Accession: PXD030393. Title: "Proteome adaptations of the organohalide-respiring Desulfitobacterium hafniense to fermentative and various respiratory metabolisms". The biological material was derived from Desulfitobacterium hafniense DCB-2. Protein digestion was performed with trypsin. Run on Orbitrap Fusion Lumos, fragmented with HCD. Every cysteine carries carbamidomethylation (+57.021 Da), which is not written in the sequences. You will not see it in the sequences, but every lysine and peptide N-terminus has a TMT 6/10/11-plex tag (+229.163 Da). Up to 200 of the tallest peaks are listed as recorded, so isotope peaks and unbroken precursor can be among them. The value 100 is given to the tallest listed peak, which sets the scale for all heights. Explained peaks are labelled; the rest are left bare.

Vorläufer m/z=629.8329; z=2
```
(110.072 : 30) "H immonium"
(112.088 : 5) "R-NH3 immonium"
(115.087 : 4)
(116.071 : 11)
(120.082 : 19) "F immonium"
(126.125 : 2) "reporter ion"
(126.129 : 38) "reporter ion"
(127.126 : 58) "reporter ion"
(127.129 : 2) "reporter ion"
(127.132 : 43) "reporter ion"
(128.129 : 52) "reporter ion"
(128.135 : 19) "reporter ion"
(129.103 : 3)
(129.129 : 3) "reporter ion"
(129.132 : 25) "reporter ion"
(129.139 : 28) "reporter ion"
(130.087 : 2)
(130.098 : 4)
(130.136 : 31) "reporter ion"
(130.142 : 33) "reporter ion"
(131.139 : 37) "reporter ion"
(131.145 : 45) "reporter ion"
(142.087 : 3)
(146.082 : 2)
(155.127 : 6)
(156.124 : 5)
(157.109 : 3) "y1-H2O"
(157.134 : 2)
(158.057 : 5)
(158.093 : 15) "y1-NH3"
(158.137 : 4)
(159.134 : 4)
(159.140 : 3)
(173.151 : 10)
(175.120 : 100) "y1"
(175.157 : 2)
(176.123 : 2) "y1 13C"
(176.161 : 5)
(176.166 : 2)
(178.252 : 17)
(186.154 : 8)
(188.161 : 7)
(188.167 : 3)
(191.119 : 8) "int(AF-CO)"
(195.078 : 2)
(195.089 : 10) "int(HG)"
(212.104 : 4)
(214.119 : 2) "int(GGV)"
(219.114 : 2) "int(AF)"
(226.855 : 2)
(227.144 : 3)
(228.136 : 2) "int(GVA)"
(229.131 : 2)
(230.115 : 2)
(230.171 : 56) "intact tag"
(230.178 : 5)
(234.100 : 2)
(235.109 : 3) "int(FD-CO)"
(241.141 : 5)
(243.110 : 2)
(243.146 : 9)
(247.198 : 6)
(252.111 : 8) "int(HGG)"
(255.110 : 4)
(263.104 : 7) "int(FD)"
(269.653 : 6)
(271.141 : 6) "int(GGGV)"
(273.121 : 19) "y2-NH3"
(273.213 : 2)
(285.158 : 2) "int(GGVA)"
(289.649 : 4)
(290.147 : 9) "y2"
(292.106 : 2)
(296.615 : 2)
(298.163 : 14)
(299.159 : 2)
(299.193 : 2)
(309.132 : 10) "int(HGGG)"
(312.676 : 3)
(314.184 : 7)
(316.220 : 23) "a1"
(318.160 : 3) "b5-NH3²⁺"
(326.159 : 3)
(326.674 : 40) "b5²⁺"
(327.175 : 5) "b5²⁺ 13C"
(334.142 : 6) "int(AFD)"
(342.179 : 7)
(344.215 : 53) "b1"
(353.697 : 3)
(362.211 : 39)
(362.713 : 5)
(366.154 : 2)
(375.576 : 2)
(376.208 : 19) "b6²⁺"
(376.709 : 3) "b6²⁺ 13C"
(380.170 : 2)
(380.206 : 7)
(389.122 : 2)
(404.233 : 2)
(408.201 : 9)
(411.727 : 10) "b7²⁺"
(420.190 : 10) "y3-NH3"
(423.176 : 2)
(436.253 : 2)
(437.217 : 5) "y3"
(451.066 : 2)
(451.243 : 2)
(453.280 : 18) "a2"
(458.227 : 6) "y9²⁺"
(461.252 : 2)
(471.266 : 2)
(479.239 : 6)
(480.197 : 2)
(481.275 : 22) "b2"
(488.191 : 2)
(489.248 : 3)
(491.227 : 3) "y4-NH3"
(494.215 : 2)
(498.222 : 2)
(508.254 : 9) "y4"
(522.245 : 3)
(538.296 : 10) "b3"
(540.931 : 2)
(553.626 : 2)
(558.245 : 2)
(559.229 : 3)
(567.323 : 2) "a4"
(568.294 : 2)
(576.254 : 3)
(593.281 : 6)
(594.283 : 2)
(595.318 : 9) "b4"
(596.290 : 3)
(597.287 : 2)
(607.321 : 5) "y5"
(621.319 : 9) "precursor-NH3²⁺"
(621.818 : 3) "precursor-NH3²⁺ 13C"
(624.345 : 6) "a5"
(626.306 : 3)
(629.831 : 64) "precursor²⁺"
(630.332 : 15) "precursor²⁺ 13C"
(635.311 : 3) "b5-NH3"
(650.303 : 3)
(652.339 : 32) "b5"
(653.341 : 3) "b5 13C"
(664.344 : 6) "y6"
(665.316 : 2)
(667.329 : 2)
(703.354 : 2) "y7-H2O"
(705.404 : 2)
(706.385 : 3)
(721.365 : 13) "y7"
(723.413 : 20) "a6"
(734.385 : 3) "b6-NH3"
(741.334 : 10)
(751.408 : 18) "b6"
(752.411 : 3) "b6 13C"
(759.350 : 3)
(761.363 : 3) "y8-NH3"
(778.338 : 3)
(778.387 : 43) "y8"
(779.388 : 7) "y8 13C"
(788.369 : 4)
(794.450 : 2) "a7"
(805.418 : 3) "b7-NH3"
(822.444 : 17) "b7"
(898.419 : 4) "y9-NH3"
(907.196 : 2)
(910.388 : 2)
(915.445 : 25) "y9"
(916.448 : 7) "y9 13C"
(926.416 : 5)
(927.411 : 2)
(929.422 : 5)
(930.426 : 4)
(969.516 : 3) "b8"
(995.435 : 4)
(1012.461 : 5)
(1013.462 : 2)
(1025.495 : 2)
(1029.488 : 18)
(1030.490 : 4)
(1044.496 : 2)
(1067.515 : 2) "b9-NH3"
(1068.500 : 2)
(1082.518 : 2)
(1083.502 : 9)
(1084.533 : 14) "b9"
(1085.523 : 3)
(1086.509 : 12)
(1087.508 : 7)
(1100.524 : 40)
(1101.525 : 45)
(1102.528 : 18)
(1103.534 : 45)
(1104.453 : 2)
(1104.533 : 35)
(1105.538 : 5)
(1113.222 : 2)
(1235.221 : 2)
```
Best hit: NHGGGVAFDR
Posterior probability: 0.99
PTMs: only the fixed ones
Calculated mass: 1257.6417 Da
Share of listed intensity explained: 66%
Taxon: Desulfitobacterium hafniense